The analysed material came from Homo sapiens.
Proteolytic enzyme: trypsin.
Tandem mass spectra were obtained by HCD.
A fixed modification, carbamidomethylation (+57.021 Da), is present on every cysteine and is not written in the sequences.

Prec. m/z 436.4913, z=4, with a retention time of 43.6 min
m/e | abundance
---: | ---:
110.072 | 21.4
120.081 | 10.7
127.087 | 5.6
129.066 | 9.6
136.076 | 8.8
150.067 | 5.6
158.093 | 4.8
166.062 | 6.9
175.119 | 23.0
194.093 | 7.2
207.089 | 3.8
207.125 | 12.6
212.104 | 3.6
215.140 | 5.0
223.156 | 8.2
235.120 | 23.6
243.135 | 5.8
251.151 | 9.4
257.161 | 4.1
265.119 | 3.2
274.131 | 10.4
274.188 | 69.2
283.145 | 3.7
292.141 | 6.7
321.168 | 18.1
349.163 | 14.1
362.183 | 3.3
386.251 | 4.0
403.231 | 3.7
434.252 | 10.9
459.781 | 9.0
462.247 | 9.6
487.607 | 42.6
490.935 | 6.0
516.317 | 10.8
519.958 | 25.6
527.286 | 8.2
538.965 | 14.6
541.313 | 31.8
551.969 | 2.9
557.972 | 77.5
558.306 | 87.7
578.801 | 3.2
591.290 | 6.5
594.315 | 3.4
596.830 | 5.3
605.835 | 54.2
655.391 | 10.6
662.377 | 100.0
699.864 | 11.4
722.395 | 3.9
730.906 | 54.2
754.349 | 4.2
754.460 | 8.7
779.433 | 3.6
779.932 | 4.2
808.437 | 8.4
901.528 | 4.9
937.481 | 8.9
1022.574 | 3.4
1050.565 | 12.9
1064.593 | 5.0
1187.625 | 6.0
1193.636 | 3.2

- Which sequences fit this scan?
  AGGPHLEYFVRLEVR
Reliability: secure
Other candidates: none

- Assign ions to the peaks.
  {"110.072": "imm(H)", "120.081": "imm(F)", "129.066": "b2", "136.076": "imm(Y)", "158.093": "a3", "175.119": "y1", "207.125": "int(PH-CO)", "212.104": "int(GGP)", "215.140": "int(LE-CO)", "223.156": "int(HL-CO)", "235.120": "int(PH)", "243.135": "int(LE)", "251.151": "int(HL)", "257.161": "y2-NH3", "274.188": "y2", "283.145": "b4", "292.141": "int(GPH)", "349.163": "int(GGPH)", "386.251": "y6^2", "403.231": "y3", "459.781": "y7^2", "487.607": "y11^3", "516.317": "y4", "519.958": "y12^3", "538.965": "y13^3", "541.313": "y8^2", "557.972": "y14^3", "558.306": "y14^3 isotope", "596.830": "y9-H2O^2", "605.835": "y9^2", "655.391": "y5-NH3", "662.377": "y10^2", "722.395": "y11-NH3^2", "730.906": "y11^2", "754.460": "y6-NH3", "779.433": "y12^2", "779.932": "y12^2 isotope", "901.528": "y7-NH3", "1064.593": "y8-NH3", "1193.636": "y9-NH3"}

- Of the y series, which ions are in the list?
  y1, y2, y3, y4, y6, y7, y8, y9, y10, y11, y12, y13 and y14.

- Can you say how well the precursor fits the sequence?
  Expected m/z 436.4889; deviation +5.6 ppm.

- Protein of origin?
  Tyrosine 3-monooxygenase (TH, P07101), residues 154 to 168.

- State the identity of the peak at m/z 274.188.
  Assignment for m/z 274.188: y2, i.e. the last 2 residues (VR), charge 1+.